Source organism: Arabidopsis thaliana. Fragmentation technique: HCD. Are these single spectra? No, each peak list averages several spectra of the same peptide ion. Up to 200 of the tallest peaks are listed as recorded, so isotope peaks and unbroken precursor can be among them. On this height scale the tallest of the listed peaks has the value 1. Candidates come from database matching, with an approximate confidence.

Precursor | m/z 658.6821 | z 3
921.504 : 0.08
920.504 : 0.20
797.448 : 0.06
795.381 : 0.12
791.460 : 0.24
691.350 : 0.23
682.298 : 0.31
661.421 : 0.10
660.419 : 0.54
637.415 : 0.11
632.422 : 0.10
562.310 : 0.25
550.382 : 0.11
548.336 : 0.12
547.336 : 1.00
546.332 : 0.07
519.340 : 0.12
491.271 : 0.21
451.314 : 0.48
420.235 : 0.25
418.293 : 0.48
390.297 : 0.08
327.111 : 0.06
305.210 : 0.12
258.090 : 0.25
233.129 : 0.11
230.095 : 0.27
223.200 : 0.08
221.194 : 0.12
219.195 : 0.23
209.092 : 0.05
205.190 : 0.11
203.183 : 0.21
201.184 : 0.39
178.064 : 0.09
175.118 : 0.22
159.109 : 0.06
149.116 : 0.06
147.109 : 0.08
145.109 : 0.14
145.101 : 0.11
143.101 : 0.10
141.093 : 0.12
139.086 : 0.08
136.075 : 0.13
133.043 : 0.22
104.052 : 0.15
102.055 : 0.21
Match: (+304.21)-LEIMEPC(+57.02)C(+57.02)SVK(+304.21)
ID confidence: 99%
Monoisotopic mass: 1973.0246 Da
Stretches of unproven order: P6-C7
Fragment matches: {"547.34": "b2", "660.42": "b3", "451.31": "y1", "418.29": "b1", "230.10": "internal PC(+57.02)-28", "258.09": "internal PC(+57.02)", "791.46": "b4", "133.04": "imm. C(cam)", "102.06": "imm. E", "920.50": "b5", "104.05": "imm. M", "305.21": "cleaved tag", "548.34": "b2+i", "519.34": "a2", "637.42": "y3", "550.38": "y2", "632.42": "a3", "661.42": "b3+i", "390.30": "a1", "921.50": "b5+i", "797.45": "y4"}